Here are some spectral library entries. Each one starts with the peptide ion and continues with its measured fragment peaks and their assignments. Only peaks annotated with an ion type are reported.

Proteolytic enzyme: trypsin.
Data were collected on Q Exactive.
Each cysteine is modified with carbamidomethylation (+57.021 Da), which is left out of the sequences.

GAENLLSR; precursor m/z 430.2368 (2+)
peak 101.069 93 a2; peak 102.055 58 imm. E; peak 112.087 8 imm. R-NH3; peak 129.066 61 b2; peak 158.092 14 y1-NH3; peak 173.093 5 AE-CO internal
peak 173.129 4 LS-CO internal; peak 175.119 48 y1; peak 200.139 12 NL-CO internal; peak 201.087 7 AE internal; peak 201.123 5 LS internal; peak 226.082 18 EN-H2O internal
peak 228.134 11 NL internal; peak 244.093 25 EN internal; peak 245.125 28 y2-NH3; peak 262.151 75 y2; peak 339.166 6 ENL-H2O internal; peak 341.217 6 NLL internal
peak 355.125 4 b4-NH3; peak 357.179 3 ENL internal; peak 357.223 3 y3-H2O; peak 358.209 8 y3-NH3; peak 375.235 100 y3; peak 488.318 39 y4
peak 585.338 17 y5-NH3; peak 602.362 85 y5; peak 713.390 15 y6-H2O; peak 714.380 24 y6-NH3; peak 731.403 65 y6
P(correct): 0.99